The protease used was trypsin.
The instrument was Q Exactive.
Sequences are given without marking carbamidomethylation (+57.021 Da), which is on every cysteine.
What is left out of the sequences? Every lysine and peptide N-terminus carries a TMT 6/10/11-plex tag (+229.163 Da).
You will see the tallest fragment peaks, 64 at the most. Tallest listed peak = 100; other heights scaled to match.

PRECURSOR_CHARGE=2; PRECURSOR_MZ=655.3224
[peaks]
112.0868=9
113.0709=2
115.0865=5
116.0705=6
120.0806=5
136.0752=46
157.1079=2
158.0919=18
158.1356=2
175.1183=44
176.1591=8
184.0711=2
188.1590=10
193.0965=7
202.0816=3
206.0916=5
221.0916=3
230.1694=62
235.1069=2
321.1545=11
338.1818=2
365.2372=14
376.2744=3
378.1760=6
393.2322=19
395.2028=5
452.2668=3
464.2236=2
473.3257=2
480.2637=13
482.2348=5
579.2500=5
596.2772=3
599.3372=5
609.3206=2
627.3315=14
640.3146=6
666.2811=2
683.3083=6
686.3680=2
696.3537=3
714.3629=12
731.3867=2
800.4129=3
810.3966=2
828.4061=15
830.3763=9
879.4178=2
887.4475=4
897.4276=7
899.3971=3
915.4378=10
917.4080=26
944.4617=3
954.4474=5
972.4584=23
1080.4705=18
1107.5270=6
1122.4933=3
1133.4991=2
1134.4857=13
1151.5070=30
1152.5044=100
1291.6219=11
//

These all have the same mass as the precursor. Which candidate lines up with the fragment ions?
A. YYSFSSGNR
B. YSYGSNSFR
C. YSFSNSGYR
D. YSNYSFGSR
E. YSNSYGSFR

Answer: C (YSFSNSGYR).

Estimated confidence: 0.99
Peak annotations:
230.17 → cleaved tag
136.08 → Y immonium
175.12 → y1
917.41 → y8
972.46 → b7
393.23 → b1
158.09 → y1-NH3
828.41 → b5
627.33 → b3
365.24 → a1
480.26 → b2
714.36 → b4
321.15 → y2-NH3
915.44 → b6
830.38 → y7
112.09 → R-NH3 immonium
897.43 → b6-H2O
193.10 → internal GY-CO
378.18 → y3-NH3
683.31 → y6
954.45 → b7-H2O
120.08 → F immonium
579.25 → y5-NH3
599.34 → a3
482.23 → y4
395.20 → y3
887.45 → a6
800.41 → a5
202.08 → internal SN
452.27 → a2
696.35 → b4-H2O
221.09 → internal GY
944.46 → a7
596.28 → y5
899.40 → y8-H2O
810.40 → b5-H2O
464.22 → y4-H2O
609.32 → b3-H2O
235.11 → internal SF
184.07 → internal SN-H2O
686.37 → a4
338.18 → y2
666.28 → y6-NH3
157.11 → y1-H2O